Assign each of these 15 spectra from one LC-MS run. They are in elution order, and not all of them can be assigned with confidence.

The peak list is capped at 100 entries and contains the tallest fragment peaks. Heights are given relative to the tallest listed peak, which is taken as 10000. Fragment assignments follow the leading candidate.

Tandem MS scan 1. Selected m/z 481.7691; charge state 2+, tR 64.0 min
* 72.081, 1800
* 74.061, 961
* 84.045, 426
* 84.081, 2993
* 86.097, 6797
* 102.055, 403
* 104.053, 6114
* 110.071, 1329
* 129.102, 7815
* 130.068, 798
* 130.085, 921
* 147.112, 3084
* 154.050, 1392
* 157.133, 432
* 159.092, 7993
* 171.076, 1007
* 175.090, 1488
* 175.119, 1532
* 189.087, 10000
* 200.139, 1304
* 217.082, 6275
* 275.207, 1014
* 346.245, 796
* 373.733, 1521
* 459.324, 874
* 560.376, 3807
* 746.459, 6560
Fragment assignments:
| m/z | ion |
|---|---|
| 147.112 | y1 |
| 275.207 | y2 |
| 346.245 | y3 |
| 459.324 | y4 |
| 560.376 | y5 |
| 746.459 | y6 |
| 373.733 | y6++ |
| 217.082 | b2 |
| 129.102 | y1-H2O |
| 130.085 | y1-NH3 |
| 189.087 | a2 |
| 200.139 | AK internal |
| 74.061 | Imm-T |
| 84.045 | Imm-E-H2O |
| 84.081 | Imm-K-NH3 |
| 86.097 | Imm-L/I |
| 102.055 | Imm-E |
| 159.092 | Imm-W |
Interpretation: SEWTLAKK
Confidence: almost certain, 99%

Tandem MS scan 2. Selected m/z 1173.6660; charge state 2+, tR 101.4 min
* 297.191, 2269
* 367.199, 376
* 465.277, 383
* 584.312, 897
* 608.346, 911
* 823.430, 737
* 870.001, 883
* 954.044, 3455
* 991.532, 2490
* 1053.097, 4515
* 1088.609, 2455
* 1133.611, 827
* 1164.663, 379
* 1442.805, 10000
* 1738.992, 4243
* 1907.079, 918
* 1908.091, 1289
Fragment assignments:
| m/z | ion |
|---|---|
| 584.312 | y6 |
| 823.430 | y9 |
| 991.532 | y11 |
| 1133.611 | y13 |
| 1442.805 | y16 |
| 1738.992 | y19 |
| 870.001 | y19++ |
| 1907.079 | y21 |
| 954.044 | y21++ |
| 1053.097 | y23++ |
| 1088.609 | y24++ |
| 608.346 | b7 |
| 1164.663 | parent-H2O++ |
| 297.191 | PAK internal |
| 367.199 | APTP internal |
| 465.277 | PAPAK internal |
| 1908.091 | y21 isotope |
Interpretation: VAAPTPAPAKPLVAAPAPAAPAPSGR
Confidence: highly likely, 90%

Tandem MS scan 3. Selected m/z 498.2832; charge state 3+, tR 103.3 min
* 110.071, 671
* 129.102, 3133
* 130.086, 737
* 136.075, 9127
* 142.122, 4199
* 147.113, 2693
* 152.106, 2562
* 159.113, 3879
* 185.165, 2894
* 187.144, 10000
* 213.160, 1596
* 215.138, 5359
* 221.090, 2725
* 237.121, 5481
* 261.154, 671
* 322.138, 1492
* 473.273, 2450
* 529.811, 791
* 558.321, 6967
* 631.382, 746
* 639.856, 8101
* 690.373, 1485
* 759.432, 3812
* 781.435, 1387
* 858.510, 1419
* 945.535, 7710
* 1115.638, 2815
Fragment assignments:
| m/z | ion |
|---|---|
| 147.113 | y1 |
| 631.382 | y5 |
| 759.432 | y6 |
| 858.510 | y7 |
| 945.535 | y8 |
| 473.273 | y8++ |
| 529.811 | y9++ |
| 1115.638 | y10 |
| 558.321 | y10++ |
| 639.856 | y11++ |
| 690.373 | y12++ |
| 215.138 | b2 |
| 129.102 | y1-H2O |
| 130.086 | y1-NH3 |
| 187.144 | a2 |
| 221.090 | YG internal |
| 322.138 | TYG internal |
| 136.075 | Imm-Y |
Interpretation: LTYGLSVQQDKIK
Confidence: about even, 50%
Other contenders: LTYGLSVQQDKLK (about even, 50%)

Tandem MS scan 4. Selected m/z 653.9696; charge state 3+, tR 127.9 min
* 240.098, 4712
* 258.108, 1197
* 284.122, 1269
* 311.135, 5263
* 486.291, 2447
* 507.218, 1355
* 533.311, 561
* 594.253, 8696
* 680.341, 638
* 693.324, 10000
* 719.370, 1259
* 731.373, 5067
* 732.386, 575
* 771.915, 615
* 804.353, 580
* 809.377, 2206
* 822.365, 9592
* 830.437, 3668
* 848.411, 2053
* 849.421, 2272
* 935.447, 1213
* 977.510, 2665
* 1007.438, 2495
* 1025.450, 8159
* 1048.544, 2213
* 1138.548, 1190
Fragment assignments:
| m/z | ion |
|---|---|
| 507.218 | y4 |
| 594.253 | y5 |
| 693.324 | y6 |
| 822.365 | y7 |
| 935.447 | y8 |
| 680.341 | b7 |
| 809.377 | b8 |
| 1025.450 | b10 |
| 1138.548 | b11 |
| 804.353 | y7-H2O |
| 1007.438 | b10-H2O |
Interpretation: GGEISHVESEIEVSC[Carbamidomethyl]EAK
Confidence: highly likely, 90%

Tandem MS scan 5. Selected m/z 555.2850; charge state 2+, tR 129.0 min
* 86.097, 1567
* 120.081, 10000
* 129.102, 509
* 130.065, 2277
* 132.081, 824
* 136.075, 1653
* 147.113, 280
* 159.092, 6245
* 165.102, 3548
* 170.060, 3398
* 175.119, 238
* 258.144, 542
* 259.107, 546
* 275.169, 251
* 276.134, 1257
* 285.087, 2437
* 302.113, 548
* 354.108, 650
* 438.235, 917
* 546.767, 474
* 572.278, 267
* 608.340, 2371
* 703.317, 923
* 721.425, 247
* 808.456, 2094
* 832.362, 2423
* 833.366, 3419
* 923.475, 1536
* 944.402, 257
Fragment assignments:
| m/z | ion |
|---|---|
| 147.113 | y1 |
| 275.169 | y2 |
| 438.235 | y3 |
| 608.340 | y5 |
| 721.425 | y6 |
| 808.456 | y7 |
| 923.475 | y8 |
| 302.113 | b2 |
| 129.102 | y1-H2O |
| 258.144 | y2-NH3 |
| 546.767 | parent-NH3++ |
| 86.097 | Imm-L/I |
| 136.075 | Imm-Y |
| 159.092 | Imm-W |
Interpretation: WDSIGLYQK
Confidence: almost certain, 99%

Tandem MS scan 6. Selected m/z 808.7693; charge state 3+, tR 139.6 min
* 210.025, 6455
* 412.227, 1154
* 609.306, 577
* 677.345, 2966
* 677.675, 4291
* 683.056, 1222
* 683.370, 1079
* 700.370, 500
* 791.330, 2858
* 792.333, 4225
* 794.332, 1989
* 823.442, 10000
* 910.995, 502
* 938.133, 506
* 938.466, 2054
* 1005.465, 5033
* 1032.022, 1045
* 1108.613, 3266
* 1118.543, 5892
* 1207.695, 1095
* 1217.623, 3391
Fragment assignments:
| m/z | ion |
|---|---|
| 823.442 | y8 |
| 412.227 | y8++ |
| 1108.613 | y11 |
| 1207.695 | y12 |
| 1005.465 | b9 |
| 1118.543 | b10 |
| 1217.623 | b11 |
| 609.306 | b11++ |
| 700.370 | b6-H2O |
Interpretation: AVYRVEDGDIVVTALPHQVSGAK
Confidence: about even, 60%

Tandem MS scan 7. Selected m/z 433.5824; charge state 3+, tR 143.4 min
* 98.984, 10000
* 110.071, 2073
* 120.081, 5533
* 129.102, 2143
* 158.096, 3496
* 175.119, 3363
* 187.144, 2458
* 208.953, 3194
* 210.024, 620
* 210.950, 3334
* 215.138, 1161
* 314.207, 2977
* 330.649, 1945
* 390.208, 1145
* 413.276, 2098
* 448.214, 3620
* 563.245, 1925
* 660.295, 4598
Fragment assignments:
| m/z | ion |
|---|---|
| 175.119 | y1 |
| 448.214 | y4 |
| 563.245 | y5 |
| 660.295 | y6 |
| 330.649 | y6++ |
| 215.138 | b2 |
| 314.207 | b3 |
| 413.276 | b4 |
| 187.144 | a2 |
Interpretation: TIVVILPDSGER
Confidence: more likely than not, 75%
Other contenders: TLVVILPDSGER (less likely, 25%)

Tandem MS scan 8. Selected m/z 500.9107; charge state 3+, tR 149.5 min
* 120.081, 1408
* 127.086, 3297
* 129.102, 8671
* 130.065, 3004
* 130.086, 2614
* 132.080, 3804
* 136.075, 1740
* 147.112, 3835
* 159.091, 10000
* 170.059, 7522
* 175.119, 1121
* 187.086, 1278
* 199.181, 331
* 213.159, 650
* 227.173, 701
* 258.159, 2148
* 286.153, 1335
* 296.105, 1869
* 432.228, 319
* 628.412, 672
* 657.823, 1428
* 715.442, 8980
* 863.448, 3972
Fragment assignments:
| m/z | ion |
|---|---|
| 147.112 | y1 |
| 863.448 | y7 |
| 432.228 | y7++ |
| 657.823 | y10++ |
| 129.102 | y1-H2O |
| 130.086 | y1-NH3 |
| 136.075 | Imm-Y |
| 159.091 | Imm-W |
Interpretation: WC[Carbamidomethyl]YKPYDDLIK
Confidence: more likely than not, 65%
Other contenders: WC[Carbamidomethyl]YKPYDDIIK (less likely, 20%)

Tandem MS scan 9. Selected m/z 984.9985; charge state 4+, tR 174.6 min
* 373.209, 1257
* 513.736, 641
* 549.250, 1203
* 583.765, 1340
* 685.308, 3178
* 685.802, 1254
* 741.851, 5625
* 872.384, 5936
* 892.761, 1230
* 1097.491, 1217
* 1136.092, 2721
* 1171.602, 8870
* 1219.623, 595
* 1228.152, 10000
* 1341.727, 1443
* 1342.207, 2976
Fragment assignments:
| m/z | ion |
|---|---|
| 373.209 | y3 |
| 1136.092 | y20++ |
| 1171.602 | y21++ |
| 1228.152 | y22++ |
| 1341.727 | y24++ |
| 872.384 | b8 |
| 513.736 | b10++ |
| 1097.491 | b11 |
| 549.250 | b11++ |
| 685.308 | b14++ |
| 741.851 | b15++ |
| 1219.623 | y22-NH3++ |
| 583.765 | b12-H2O++ |
Interpretation: SYEHALGNPGASANIIANTEIQVGEEKVDVKDITPEK
Confidence: highly likely, 90%

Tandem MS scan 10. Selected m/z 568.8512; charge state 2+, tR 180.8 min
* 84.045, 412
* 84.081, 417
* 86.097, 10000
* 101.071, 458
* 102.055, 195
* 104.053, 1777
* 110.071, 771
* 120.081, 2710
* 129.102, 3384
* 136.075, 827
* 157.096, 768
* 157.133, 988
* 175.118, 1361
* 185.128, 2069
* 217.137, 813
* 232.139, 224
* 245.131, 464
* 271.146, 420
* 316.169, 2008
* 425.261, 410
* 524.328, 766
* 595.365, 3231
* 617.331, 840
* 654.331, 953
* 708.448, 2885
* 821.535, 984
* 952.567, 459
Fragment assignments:
| m/z | ion |
|---|---|
| 175.118 | y1 |
| 425.261 | y3 |
| 524.328 | y4 |
| 595.365 | y5 |
| 708.448 | y6 |
| 821.535 | y7 |
| 952.567 | y8 |
| 185.128 | b2 |
| 316.169 | b3 |
| 157.133 | a2 |
| 217.137 | ML-CO internal |
| 245.131 | ML internal |
| 86.097 | Imm-L/I |
| 104.053 | Imm-M |
| 110.071 | Imm-H |
Interpretation: LAMLLAVLHR
Confidence: almost certain, 99%

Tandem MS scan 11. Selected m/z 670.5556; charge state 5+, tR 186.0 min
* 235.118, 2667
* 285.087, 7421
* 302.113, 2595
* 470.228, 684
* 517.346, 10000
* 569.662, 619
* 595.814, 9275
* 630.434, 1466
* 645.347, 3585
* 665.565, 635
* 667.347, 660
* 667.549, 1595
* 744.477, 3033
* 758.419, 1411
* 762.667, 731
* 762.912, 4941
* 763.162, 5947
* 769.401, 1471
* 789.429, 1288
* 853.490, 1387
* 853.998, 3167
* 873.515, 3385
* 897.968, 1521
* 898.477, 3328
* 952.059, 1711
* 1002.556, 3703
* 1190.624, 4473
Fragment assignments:
| m/z | ion |
|---|---|
| 517.346 | y4 |
| 630.434 | y5 |
| 744.477 | y6 |
| 873.515 | y7 |
| 1002.556 | y8 |
| 1190.624 | y10 |
| 595.814 | y10++ |
| 645.347 | y11++ |
| 769.401 | y13++ |
| 897.968 | y16++ |
| 302.113 | b2 |
| 235.118 | PH internal |
Interpretation: WDPHTHPIVTELKGTVTFVGMEENITIKR
Confidence: highly likely, 90%

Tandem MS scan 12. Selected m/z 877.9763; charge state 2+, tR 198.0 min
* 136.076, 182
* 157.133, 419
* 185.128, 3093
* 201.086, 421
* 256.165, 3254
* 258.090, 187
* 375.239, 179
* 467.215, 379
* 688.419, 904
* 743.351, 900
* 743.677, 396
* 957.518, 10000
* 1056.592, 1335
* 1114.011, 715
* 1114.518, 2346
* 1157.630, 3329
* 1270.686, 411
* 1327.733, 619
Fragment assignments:
| m/z | ion |
|---|---|
| 688.419 | y6 |
| 957.518 | y9 |
| 1056.592 | y10 |
| 1157.630 | y11 |
| 1327.733 | y13 |
| 201.086 | b2 |
| 157.133 | AL-CO internal |
| 185.128 | AL internal |
Interpretation: EALNGLTVPGDMGLIVR
Confidence: highly likely, 90%

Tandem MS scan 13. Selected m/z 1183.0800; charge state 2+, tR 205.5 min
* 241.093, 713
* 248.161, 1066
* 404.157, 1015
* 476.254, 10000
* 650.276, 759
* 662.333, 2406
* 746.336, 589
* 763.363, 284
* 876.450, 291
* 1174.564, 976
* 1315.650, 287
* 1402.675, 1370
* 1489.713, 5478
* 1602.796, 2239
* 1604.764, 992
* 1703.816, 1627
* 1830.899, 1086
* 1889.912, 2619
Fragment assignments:
| m/z | ion |
|---|---|
| 248.161 | y2 |
| 476.254 | y4 |
| 662.333 | y5 |
| 1315.650 | y11 |
| 1402.675 | y12 |
| 1489.713 | y13 |
| 1602.796 | y14 |
| 1830.899 | y16 |
| 650.276 | b6 |
| 763.363 | b7 |
| 876.450 | b8 |
| 1604.764 | b15 |
| 1703.816 | b16 |
| 1889.912 | b17 |
| 241.093 | b3-H2O |
| 404.157 | b4-H2O |
| 746.336 | b7-NH3 |
| 1174.564 | parent-NH3++ |
Interpretation: NGSYLDLLSSTTTHNVWPMTK
Confidence: almost certain, 99%

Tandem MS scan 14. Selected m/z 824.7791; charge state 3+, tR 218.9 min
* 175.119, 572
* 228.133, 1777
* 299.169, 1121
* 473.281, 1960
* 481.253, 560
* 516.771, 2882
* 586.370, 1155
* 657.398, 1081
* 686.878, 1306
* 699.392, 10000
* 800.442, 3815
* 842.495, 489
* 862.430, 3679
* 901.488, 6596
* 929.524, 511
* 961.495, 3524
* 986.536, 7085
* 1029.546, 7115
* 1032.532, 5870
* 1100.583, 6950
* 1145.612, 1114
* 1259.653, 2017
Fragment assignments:
| m/z | ion |
|---|---|
| 175.119 | y1 |
| 699.392 | y5 |
| 800.442 | y6 |
| 901.488 | y7 |
| 1029.546 | y8 |
| 1100.583 | y9 |
| 862.430 | b8 |
| 961.495 | b9 |
| 481.253 | b9++ |
| 1032.532 | b10 |
| 516.771 | b10++ |
| 1145.612 | b11 |
| 1259.653 | b12 |
| 686.878 | b13++ |
| 228.133 | LN internal |
| 299.169 | ALN internal |
Interpretation: KALGDDYVVALNLAQTTPQWLR
Confidence: almost certain, 99%

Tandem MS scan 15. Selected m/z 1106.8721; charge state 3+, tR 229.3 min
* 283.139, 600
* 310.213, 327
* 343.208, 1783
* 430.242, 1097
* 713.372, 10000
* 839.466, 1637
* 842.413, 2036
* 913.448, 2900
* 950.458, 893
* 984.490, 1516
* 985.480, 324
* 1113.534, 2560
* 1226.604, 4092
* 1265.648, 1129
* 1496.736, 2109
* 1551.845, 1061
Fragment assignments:
| m/z | ion |
|---|---|
| 343.208 | y3 |
| 430.242 | y4 |
| 713.372 | y6 |
| 842.413 | y7 |
| 913.448 | y8 |
| 984.490 | y9 |
| 1113.534 | y10 |
| 1226.604 | y11 |
| 1496.736 | y15 |
| 839.466 | b9 |
| 283.139 | PGQ internal |
Interpretation: AVTPGQSVVFYDGEVC[Carbamidomethyl]LGGGVIEAAEPWSPRA
Confidence: highly likely, 90%

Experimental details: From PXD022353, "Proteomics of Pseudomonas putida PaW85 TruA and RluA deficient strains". The origin of the sample is Pseudomonas putida KT2440. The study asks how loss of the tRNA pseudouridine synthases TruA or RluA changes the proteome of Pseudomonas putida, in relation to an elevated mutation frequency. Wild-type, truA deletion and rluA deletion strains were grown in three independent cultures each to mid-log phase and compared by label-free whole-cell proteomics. Digestion was done with trypsin. Spectra were acquired on LTQ Orbitrap XL.